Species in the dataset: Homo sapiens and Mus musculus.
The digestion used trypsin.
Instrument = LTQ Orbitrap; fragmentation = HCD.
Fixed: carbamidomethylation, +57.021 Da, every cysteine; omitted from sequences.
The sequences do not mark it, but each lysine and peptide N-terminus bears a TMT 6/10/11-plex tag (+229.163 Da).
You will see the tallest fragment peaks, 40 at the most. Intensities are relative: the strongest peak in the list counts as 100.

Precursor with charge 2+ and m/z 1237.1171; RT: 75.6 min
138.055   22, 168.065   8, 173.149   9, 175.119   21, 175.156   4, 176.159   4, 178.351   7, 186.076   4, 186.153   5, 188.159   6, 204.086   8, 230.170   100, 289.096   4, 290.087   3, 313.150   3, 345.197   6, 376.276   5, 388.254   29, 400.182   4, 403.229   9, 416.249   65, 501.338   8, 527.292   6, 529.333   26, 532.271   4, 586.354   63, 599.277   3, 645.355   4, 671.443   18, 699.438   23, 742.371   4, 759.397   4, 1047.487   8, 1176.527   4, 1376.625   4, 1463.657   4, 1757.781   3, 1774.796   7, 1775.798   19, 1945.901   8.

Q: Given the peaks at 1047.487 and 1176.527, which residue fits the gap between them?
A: The spacing of 129.040 matches glutamate (E), whose residue mass is 129.043.

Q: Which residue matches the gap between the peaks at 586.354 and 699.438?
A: Subtraction gives 113.084, which matches the residue mass of leucine or isoleucine (L/I) (113.084).

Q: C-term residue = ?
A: Arginine (R)

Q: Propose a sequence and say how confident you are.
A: WIGLPTNSAQECQNLEVER
Confidence in the match: very strong

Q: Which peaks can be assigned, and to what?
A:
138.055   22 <unassigned>, 168.065   8 <unassigned>, 173.149   9 <unassigned>, 175.119   21 <y1>, 175.156   4 <unassigned>, 176.159   4 <unassigned>, 178.351   7 <unassigned>, 186.076   4 <unassigned>, 186.153   5 <unassigned>, 188.159   6 <unassigned>, 204.086   8 <unassigned>, 230.170   100 <tag ion>, 289.096   4 <internal CQ>, 290.087   3 <unassigned>, 313.150   3 <internal PTN>, 345.197   6 <unassigned>, 376.276   5 <unassigned>, 388.254   29 <a1>, 400.182   4 <internal PTNS>, 403.229   9 <y3>, 416.249   65 <b1>, 501.338   8 <a2>, 527.292   6 <unassigned>, 529.333   26 <b2>, 532.271   4 <y4>, 586.354   63 <b3>, 599.277   3 <internal PTNSAQ>, 645.355   4 <y5>, 671.443   18 <a4>, 699.438   23 <b4>, 742.371   4 <y6-NH3>, 759.397   4 <y6>, 1047.487   8 <y8>, 1176.527   4 <y9>, 1376.625   4 <unassigned>, 1463.657   4 <unassigned>, 1757.781   3 <y15-NH3>, 1774.796   7 <y15>, 1775.798   19 <unassigned>, 1945.901   8 <unassigned>.